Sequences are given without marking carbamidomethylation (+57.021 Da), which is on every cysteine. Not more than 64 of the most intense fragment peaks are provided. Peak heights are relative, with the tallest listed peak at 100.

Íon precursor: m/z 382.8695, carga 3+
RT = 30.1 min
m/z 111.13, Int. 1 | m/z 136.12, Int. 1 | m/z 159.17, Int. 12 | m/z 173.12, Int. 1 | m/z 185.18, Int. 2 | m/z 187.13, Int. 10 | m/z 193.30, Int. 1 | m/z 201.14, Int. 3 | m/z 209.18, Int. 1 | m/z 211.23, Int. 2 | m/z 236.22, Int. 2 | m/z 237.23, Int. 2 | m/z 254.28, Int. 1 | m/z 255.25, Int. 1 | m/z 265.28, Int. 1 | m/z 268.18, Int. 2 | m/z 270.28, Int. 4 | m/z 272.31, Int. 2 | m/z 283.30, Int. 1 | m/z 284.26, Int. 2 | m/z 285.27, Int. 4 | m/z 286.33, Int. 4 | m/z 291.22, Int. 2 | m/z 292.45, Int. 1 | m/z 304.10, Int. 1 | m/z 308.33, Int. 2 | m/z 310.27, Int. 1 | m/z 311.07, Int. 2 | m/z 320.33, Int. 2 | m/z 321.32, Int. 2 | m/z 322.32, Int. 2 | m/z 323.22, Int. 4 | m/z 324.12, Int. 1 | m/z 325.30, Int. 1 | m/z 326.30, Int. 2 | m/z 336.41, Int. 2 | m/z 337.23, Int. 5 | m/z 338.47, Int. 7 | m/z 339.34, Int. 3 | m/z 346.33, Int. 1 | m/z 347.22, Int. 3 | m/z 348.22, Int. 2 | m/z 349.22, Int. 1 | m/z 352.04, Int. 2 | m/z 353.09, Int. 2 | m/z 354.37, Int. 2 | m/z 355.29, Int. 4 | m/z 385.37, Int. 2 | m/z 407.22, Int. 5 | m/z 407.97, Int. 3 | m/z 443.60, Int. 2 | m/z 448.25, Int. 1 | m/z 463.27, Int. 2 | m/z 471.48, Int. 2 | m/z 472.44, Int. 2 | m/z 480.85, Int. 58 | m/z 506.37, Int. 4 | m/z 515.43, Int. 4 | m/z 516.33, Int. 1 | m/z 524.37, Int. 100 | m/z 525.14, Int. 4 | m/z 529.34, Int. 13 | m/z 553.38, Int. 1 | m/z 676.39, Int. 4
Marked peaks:
- y(1), 185.18
- y(2), 286.33
- y(5), 676.39
- y(6)++, 407.22
- y(7)++, 480.85
- y(8)++, 524.37
- b(2), 187.13
- a(2), 159.17
Peptide call: VSFHYQVTR[+10.0083] (99%)
Elemental formula: C46[13C]6H77N11[15N]4O14
Precursor mass error: +0.8 ppm
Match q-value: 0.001
Order taken from the database: Y5-V7

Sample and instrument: Sample organism: Saccharomyces cerevisiae. SILAC light/heavy Lys/Arg cultures mixed 1:1, glass-bead lysis under denaturing conditions, Ni-NTA enrichment of ubiquitin conjugates, 10% SDS-PAGE gel slices, in-gel trypsin digestion; LC-MS/MS on LTQ Orbitrap Velos. Sample conditions: material: cells; medium: synthetic complete medium (SILAC light/heavy); time: early logarithmic phase. Digest: trypsin. Recorded with CID fragmentation (instrument: LTQ Orbitrap Velos). Fragment m/z values are accurate only to about 0.5.